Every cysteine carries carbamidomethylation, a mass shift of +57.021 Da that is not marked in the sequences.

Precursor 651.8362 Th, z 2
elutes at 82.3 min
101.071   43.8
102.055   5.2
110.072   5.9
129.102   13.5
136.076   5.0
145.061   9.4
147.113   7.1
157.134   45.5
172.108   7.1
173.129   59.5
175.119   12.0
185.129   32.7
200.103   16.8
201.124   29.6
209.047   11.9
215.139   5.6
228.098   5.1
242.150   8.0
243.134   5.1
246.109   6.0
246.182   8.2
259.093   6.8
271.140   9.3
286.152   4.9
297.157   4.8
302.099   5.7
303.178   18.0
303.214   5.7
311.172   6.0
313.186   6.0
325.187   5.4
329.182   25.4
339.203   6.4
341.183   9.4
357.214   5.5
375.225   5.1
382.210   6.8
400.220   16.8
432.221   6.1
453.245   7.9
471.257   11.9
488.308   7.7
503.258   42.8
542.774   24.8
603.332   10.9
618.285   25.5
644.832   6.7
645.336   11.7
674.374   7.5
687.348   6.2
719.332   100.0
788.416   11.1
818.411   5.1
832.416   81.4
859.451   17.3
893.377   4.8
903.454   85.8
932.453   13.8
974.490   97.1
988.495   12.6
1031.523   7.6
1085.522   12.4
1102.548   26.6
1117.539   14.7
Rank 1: SLQAAITDAEQR 0.99
Chemical formula: C53H91N17O21
Calculated mass: 1301.6575 Da
Mass error: +0.2 ppm
Bond coverage: 10 of 11
Peak labels:
m/z 175.119: y1
m/z 303.178: y2
m/z 432.221: y3
m/z 503.258: y4
m/z 618.285: y5
m/z 719.332: y6
m/z 832.416: y7
m/z 903.454: y8
m/z 974.490: y9
m/z 1102.548: y10
m/z 201.124: b2
m/z 329.182: b3
m/z 400.220: b4
m/z 471.257: b5
m/z 286.152: y2-NH3
m/z 1085.522: y10-NH3
m/z 542.774: y10-H2O(2+)
m/z 311.172: b3-H2O
m/z 382.210: b4-H2O
m/z 453.245: b5-H2O
m/z 173.129: a2
m/z 157.134: internal-AI-CO
m/z 172.108: internal-QA-CO
m/z 185.129: internal-AI
m/z 200.103: internal-QA
m/z 215.139: internal-IT
m/z 242.150: internal-LQ
m/z 271.140: internal-QAA
m/z 313.186: internal-LQA
m/z 357.214: internal-AAIT
m/z 101.071: imm. Q
m/z 102.055: imm. E

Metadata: Organism(s): Homo sapiens. The sample: material: stimulated saliva; extract: LysC and trypsin digest; method: nano-LC C18 reversed phase, Q Exactive HF, top12 DDA HCD. Spectra were acquired by HCD fragmentation.